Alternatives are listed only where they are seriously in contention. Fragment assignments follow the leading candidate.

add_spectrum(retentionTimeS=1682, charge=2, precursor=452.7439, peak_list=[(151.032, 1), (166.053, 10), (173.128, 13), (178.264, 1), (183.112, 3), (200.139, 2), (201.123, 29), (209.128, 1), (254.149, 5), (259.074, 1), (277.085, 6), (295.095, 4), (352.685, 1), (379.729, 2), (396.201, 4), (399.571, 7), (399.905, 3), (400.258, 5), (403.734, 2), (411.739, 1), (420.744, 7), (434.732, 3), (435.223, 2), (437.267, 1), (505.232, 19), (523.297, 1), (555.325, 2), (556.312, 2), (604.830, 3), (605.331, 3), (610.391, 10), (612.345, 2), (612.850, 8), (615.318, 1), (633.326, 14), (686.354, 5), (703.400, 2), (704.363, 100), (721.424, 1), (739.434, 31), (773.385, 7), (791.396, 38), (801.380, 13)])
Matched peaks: 166.053: y1 +M[Oxidation], 295.095: y2 +E, 505.232: y4 +PL, 633.326: y5 +K, 704.363: y6 +A, 352.685: y6²⁺, 791.396: y7 +S, 396.201: y7²⁺, 201.123: b2 +IS, 400.258: b4 +AK, 610.391: b6 +PL, 739.434: b7 +E, 277.085: y2-H2O, 615.318: y5-H2O, 686.354: y6-H2O, 773.385: y7-H2O, 183.112: b2-H2O, 254.149: b3-H2O, 721.424: b7-H2O, 173.128: a2, 420.744: p-CH4SO²⁺, 200.139: int(AK)
Leading candidate: ISAKPLEM[Oxidation]
Conf.: secure, 99%
Mods: oxidation on M8 | Explained intensity: 84% | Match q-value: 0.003 | Organism: Homo sapiens | Residues the ladder does not order: P5-L6

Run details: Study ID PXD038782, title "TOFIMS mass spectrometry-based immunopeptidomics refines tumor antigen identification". Species sampled: Homo sapiens. HLA class I and II immunoaffinity purification (W6/32, Tü39, L243); peptides analysed in technical replicates on nanoElute-timsTOF Pro in PASEF mode with CID, or on Ultimate 3000-Orbitrap Fusion Lumos with CID/HCD, 90 min gradient. Sample conditions: extract: HLA ligand immunoaffinity purification; method: Orbitrap Fusion Lumos DDA. These are peptides measured without any protease digest. Spectra were acquired by CID fragmentation.